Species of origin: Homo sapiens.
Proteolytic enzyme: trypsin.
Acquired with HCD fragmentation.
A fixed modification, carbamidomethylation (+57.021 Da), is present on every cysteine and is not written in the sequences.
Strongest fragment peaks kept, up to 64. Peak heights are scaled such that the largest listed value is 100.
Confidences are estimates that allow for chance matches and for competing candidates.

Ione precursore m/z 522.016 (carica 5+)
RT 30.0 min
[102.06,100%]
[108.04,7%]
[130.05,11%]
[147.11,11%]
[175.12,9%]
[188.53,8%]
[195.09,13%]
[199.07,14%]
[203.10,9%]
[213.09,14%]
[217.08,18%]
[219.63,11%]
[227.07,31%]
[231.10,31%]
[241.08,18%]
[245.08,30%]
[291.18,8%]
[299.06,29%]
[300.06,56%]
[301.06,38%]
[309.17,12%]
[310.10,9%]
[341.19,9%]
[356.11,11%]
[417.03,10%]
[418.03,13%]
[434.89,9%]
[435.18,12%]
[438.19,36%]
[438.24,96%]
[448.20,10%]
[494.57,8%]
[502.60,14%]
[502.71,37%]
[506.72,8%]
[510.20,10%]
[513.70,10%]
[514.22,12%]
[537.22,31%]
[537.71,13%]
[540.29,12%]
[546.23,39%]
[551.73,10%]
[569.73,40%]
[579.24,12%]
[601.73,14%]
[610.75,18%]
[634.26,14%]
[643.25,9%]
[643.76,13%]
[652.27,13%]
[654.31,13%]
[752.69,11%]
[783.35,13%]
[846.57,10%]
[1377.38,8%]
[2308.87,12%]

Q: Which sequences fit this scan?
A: GHRHQ(deam)EEESETEEDEEDTPGHK
Est. probability: 99%
Other contenders: none close

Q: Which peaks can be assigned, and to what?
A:
147.11	y1
341.19	y3
438.24	y4
219.63	y4²⁺
654.31	y6
783.35	y7
514.22	y9²⁺
643.25	y11²⁺
195.09	b2
438.19	b7²⁺
502.71	b8²⁺
546.23	b9²⁺
610.75	b10²⁺
569.73	y10-H2O²⁺
634.26	y11-H2O²⁺
537.22	b9-H2O²⁺
537.71	b9-NH3²⁺
601.73	b10-H2O²⁺
652.27	b11-H2O²⁺
199.07	ES-H2O internal
203.10	ET-CO internal
213.09	ET-H2O internal
217.08	ES internal
227.07	ED-H2O internal
231.10	ET internal
245.08	ED internal
102.06	imm E
643.76	y11²⁺ iso1

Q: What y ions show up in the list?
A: y1, y3, y4, y6, y7, y9 and y11.